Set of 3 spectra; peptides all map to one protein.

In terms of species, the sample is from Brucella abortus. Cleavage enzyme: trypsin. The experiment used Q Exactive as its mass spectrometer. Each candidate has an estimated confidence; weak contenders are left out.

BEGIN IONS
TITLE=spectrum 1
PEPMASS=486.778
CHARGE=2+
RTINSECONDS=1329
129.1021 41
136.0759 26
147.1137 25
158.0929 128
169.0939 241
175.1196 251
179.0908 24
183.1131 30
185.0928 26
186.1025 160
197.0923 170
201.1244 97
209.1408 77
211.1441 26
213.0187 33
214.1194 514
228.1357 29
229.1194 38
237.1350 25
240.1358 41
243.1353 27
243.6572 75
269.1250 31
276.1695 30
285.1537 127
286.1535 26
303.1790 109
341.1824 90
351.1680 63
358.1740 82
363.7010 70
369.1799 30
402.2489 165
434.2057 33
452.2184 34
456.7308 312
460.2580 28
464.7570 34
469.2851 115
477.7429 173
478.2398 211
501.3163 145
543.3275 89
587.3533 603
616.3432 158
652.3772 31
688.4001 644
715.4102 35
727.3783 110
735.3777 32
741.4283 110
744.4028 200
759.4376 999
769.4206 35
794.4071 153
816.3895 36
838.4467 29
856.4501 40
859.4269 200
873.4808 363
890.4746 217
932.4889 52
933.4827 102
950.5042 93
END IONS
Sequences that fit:
#1 VNATTPITR (firm)
Assignments:
mz,ion
759.4376,y7
688.4001,y6
587.3533,y5
214.1194,b2
873.4808,y8
175.1196,y1
197.0923,b2-17
158.0929,y1-17
285.1537,b3
741.4283,y7-18
243.6572,y4^2+
856.4501,y8-17
276.1695,y2
369.1799,b4-17
211.1441,internal-PI
Likely interfering peptide: LDQDVVQR [z=2] - b2 229.1194, y2 303.1790, y3 402.2489, y4 501.3163, y5 616.3432, y6 744.4028, y7 859.4269

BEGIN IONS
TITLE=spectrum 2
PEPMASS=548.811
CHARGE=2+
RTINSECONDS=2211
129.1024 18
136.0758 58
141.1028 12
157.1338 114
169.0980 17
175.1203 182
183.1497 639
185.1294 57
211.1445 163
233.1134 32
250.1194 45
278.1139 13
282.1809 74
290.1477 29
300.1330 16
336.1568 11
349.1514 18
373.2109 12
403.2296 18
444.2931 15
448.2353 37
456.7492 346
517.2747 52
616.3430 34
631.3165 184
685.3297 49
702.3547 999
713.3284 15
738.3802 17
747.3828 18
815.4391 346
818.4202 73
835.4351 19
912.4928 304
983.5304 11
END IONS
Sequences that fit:
#1 LAPIANNLDR (firm)
Assignments:
mz,ion
702.3547,y6
183.1497,internal-PI-28
815.4391,y7
456.7492,y8^2+
912.4928,y8
631.3165,y5
175.1203,y1
211.1445,internal-PI
157.1338,a2
282.1809,b3
185.1294,b2
517.2747,y4
685.3297,y6-17
448.2353,y8-17^2+
290.1477,y2
403.2296,y3
169.0980,internal-AP
300.1330,internal-ANN
141.1028,internal-AP-28
983.5304,y9
Likely interfering peptide: NYAMGDVVAR [z=2] - b2 278.1139, b3 349.1514, y4 444.2931, y6 616.3430, y7 747.3828, y8 818.4202

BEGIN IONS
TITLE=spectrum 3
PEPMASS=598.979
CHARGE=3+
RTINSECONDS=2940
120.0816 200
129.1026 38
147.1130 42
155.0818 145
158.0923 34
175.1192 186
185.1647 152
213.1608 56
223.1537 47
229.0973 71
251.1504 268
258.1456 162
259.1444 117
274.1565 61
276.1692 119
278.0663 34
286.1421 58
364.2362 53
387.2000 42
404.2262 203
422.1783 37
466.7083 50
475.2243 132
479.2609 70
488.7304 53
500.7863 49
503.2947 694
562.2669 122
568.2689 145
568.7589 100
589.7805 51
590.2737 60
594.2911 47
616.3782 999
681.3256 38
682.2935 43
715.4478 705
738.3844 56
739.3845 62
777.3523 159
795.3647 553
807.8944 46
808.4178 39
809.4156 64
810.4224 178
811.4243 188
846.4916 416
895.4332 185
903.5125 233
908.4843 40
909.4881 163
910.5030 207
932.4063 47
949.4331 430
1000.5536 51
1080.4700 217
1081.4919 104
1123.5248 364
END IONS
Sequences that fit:
#1 LHLDDSNPGMVIVQTR (firm)
Assignments:
mz,ion
616.3782,y5
715.4478,y6
503.2947,y4
795.3647,b7
949.4331,b9
846.4916,y7
251.1504,b2
903.5125,y8
1080.4700,b10
404.2262,y3
175.1192,y1
777.3523,b7-18
185.1647,internal-VI-28
155.0818,internal-PG
475.2243,b9^2+
276.1692,y2
259.1444,y2-17
479.2609,b4
590.2737,b11^2+
213.1608,internal-VI
364.2362,b3
1000.5536,y9
466.7083,b9-17^2+
500.7863,y9^2+
594.2911,b5
223.1537,a2
932.4063,b9-17
387.2000,y3-17
681.3256,b6
158.0923,y1-17

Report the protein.
ABC transporter, periplasmic substrate-binding protein (BruAb1_1026, Q57DA8).

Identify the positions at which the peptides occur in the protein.
LHLDDSNPGMVIVQTR (70-85), VNATTPITR (86-94), LAPIANNLDR (268-277).

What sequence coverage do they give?
The sequence coverage is 35 of 331 residues, equal to 11%.